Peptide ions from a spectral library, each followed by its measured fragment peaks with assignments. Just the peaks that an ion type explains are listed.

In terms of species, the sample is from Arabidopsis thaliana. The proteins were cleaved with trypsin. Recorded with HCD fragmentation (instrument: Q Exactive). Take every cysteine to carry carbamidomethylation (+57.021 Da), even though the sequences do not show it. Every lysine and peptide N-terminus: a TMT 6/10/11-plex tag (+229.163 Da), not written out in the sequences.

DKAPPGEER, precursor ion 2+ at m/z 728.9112
175.1186,53 y1
230.1698,43 cleaved tag
304.1608,76 y2
345.1957,20 b1
556.8146,100 y8++
577.3310,12 b7++
641.8469,14 b8++
667.2996,12 y6-NH3
684.3288,45 y6
702.4526,28 b2
719.9062,35 precursor-H2O++
720.4012,89 precursor-NH3++
745.4878,20 a3
755.3674,13 y7
773.4918,54 b3
1024.6182,9 b6
1112.6201,25 y8
1153.6586,44 b7
Confidence: 0.99

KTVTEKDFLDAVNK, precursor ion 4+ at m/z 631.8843
230.1697,54 cleaved tag
376.2737,31 y1
490.3177,48 y2
497.3116,46 b7+++
546.3358,25 b8+++
584.0294,24 b9+++
589.3851,21 y3
622.3710,100 b10+++
627.3829,26 precursor-H2O++++
627.6292,26 precursor-NH3++++
646.0477,31 b11+++
660.4254,45 y4
775.4528,29 y5
869.4921,18 y11++
933.0472,19 b10++
968.5616,21 b11++
1035.6053,19 y7
Confidence: 0.99

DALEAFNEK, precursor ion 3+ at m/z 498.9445
120.0806,100 imm(F)
230.1698,34 cleaved tag
262.1176,5 FN internal
345.1948,9 b1
376.2751,70 y1
416.2332,30 b2
487.3044,8 y2-H2O
501.3230,6 a3
505.3178,29 y2
529.3174,40 b3
602.3348,26 y3-NH3
619.3611,36 y3
658.3606,91 b4
701.4030,9 a5
729.3973,55 b5
749.4019,10 y4-NH3
766.4247,5 y4
876.4672,6 b6
Confidence: 0.99

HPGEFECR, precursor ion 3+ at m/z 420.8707
120.0807,8 imm(F)
133.0429,5 imm(C(cam))
155.0813,17 PG internal
158.0923,8 y1-NH3
175.1188,16 y1
184.1180,10 b1++
230.1698,99 cleaved tag
249.1226,5 EF-CO internal
261.1548,10 b3++
277.1176,5 EF internal
284.1233,11 PGE internal
318.1225,17 y2-NH3
325.6756,6 b4++
335.1489,38 y2
339.2333,41 a1
367.2283,100 b1
446.1816,5 y3-H2O
447.1645,4 y3-NH3
447.6900,4 y7++
464.1912,18 y3
521.3035,5 b3
611.2601,35 y4
650.3466,6 b4
722.2939,6 y5-H2O
740.3028,21 y5
779.3123,7 y6-H2O
797.3236,71 y6
894.3786,7 y7
Confidence: 0.99